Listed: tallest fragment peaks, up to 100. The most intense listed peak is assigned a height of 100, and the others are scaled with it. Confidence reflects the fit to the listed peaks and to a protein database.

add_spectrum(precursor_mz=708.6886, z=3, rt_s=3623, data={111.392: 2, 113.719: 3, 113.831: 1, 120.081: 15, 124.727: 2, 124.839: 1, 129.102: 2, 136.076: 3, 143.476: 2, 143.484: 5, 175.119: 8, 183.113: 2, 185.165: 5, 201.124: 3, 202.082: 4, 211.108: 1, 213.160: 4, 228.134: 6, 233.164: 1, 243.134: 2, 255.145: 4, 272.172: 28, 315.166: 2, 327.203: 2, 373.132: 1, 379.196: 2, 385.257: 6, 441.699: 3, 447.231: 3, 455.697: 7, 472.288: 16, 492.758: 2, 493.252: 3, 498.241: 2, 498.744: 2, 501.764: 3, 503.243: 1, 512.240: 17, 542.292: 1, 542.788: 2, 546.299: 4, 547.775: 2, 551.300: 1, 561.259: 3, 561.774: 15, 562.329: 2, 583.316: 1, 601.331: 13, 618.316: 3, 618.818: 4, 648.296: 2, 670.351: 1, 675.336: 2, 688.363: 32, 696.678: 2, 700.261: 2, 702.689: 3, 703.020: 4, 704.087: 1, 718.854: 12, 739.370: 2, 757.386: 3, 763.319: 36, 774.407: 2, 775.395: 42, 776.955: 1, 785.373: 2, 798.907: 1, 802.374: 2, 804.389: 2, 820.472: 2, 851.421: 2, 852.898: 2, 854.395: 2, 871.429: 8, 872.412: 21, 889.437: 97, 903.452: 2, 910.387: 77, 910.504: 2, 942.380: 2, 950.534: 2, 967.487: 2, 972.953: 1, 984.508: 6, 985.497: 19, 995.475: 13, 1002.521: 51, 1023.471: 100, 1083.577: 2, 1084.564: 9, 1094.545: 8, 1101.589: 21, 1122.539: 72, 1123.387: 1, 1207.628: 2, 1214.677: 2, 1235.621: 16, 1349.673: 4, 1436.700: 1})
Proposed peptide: RSWMSDFIVLNSSESLPR
Confidence: secure
Elemental formula: C93H146N26O29S
Calculated mass: 2123.0470 Da
Mass error: -1.4 ppm
Explained intensity: 91%
Bonds covered: 14 of 17
Protein match: Condensin complex subunit dpy-26 (dpy-26, G5EGE9)
Protein positions: 1174-1191
Species: Caenorhabditis elegans
Peak identities:
imm. F	120.081
y1	175.119
internal-SL-H2O	183.113
internal-IV-CO	185.165
internal-SL	201.124
internal-NS	202.082
internal-IV	213.160
y4-NH3 2+	228.134
y2-NH3	255.145
y2	272.172
internal-LNS	315.166
internal-VLN	327.203
y7-H2O 2+	379.196
y3	385.257
b7 2+	455.697
y4	472.288
y9-H2O 2+	492.758
y9-NH3 2+	493.252
y9 2+	501.764
b8 2+	512.240
y10-H2O 2+	542.292
y10-NH3 2+	542.788
y10 2+	551.300
b4	561.259
b9 2+	561.774
y5-H2O	583.316
y5	601.331
b10 2+	618.316
b10 2+ 13C	618.818
b5	648.296
y6-H2O	670.351
b11 2+	675.336
y6	688.363
p-H2O 3+	702.689
p-NH3 3+	703.020
b12 2+	718.854
y7-H2O	757.386
b6	763.319
y7	775.395
y8-H2O	871.429
y8-NH3	872.412
y8	889.437
b7	910.387
y9-H2O	984.508
y9-NH3	985.497
a8	995.475
y9	1002.521
b8	1023.471
y10-H2O	1083.577
y10-NH3	1084.564
a9	1094.545
y10	1101.589
b9	1122.539
a10	1207.628
y11	1214.677
b10	1235.621
b11	1349.673
b12	1436.700

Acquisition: Biological source: Caenorhabditis elegans. Sample details: treatment: BS3 cross-linking; dose: 0.5 mM BS3; extract: in-gel trypsin digest of cross-linked bands. Proteins were digested with trypsin. Instrument of acquisition: Orbitrap Ascend.